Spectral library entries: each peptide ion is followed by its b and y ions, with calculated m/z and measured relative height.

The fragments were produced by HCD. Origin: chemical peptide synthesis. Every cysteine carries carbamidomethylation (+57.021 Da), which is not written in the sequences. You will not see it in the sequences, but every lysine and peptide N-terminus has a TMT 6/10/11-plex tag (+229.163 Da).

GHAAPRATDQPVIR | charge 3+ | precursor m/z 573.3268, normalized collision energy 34
(175.119,23) y1
(212.629,2) b2++
(248.147,5) b3++
(283.666,5) b4++
(287.192,3) b1
(288.203,1) y2
(410.243,8) b6++
(424.251,5) b2
(445.762,1) b7++
(484.324,6) y4
(495.288,5) b3
(496.285,2) b8++
(553.799,100) b9++
(566.325,16) b4
(576.828,3) y10++
(612.383,42) y5
(617.828,28) b10++
(647.865,4) y12++
(666.354,3) b11++
(715.889,21) b12++
(716.394,14) y13++
(727.410,2) y6
(772.431,11) b13++
(828.457,2) y7
(899.495,4) y8

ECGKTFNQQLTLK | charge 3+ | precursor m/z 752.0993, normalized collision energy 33
(359.213,20) b1
(376.276,53) y1
(467.265,10) b4++
(489.360,28) y2
(517.789,15) b5++
(519.243,8) b2
(576.265,3) b3
(590.407,76) y3
(591.323,25) b6++
(648.345,47) b7++
(703.492,52) y4
(712.374,60) b8++
(776.403,100) b9++
(831.550,21) y5
(832.945,61) b10++
(868.527,8) y11++
(883.469,36) b11++
(940.011,14) b12++
(948.542,20) y12++
(959.609,11) y6
(1073.652,8) y7
(1321.768,5) y9

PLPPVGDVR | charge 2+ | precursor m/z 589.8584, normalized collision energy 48
(175.119,50) y1
(274.187,100) y2
(327.223,5) b1
(389.214,2) y3
(440.307,38) b2
(446.236,1) y4
(642.357,3) y6
(739.410,6) y7

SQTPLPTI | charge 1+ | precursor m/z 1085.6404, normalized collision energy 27
(317.202,4) b1
(330.202,17) y3
(443.286,1) y4
(445.261,15) b2
(540.339,10) y5
(546.308,82) b3
(641.387,5) y6
(643.361,2) b4
(756.445,100) b5
(769.445,2) y7
(853.498,2) b6
(954.546,13) b7

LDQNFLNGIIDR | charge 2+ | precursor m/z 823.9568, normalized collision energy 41
(175.119,100) y1
(290.146,9) y2
(343.254,21) b1
(403.230,7) y3
(458.281,61) b2
(516.314,3) y4
(573.336,10) y5
(586.340,17) b3
(687.378,7) y6
(700.383,42) b4
(800.462,6) y7
(847.451,25) b5
(947.531,5) y8
(960.535,8) b6
(1061.574,5) y9
(1074.578,6) b7
(1131.600,10) b8
(1189.632,16) y10
(1244.684,2) b9
(1304.659,6) y11
(1472.795,3) b11

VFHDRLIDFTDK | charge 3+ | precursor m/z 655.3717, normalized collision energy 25
(329.239,6) b1
(376.276,21) y1
(442.751,6) b5++
(491.303,2) y2
(499.293,2) b6++
(555.835,6) b7++
(592.350,5) y3
(613.348,100) b8++
(618.861,34) y8++
(686.882,4) b9++
(728.393,15) b4
(737.406,2) b10++
(739.419,51) y4
(744.904,4) y10++
(794.920,31) b11++
(818.438,15) y11++
(854.446,8) y5
(967.530,2) y6
(1080.614,3) y7

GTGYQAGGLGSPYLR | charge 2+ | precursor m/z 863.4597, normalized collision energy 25
(175.119,100) y1
(287.192,29) b1
(288.203,7) y2
(388.239,33) b2
(445.261,18) b3
(548.319,37) y4
(608.324,40) b4
(635.351,10) y5
(692.373,36) y6
(720.367,5) y14++
(736.383,55) b5
(805.457,11) y7
(807.420,53) b6
(919.500,55) y9
(921.463,27) b8
(990.537,49) y10
(1034.547,37) b9
(1091.568,23) b10
(1118.595,33) y11
(1178.600,84) b11
(1281.659,10) y12
(1338.680,31) y13
(1438.716,19) b13
(1439.728,27) y14
(1551.800,41) b14

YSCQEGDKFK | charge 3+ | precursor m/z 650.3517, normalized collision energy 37
(376.276,35) y1
(393.234,32) b1
(440.805,100) y3++
(480.266,14) b2
(498.318,6) y4++
(523.344,18) y2
(526.829,35) y5++
(591.350,9) y6++
(640.296,10) b3
(655.379,6) y7++
(713.855,13) b8++
(735.395,15) y8++
(768.355,13) b4
(778.911,44) y9++
(787.390,10) b9++
(880.602,8) y3
(954.419,5) b6
(1052.651,11) y5
(1069.446,49) b7
(1181.693,3) y6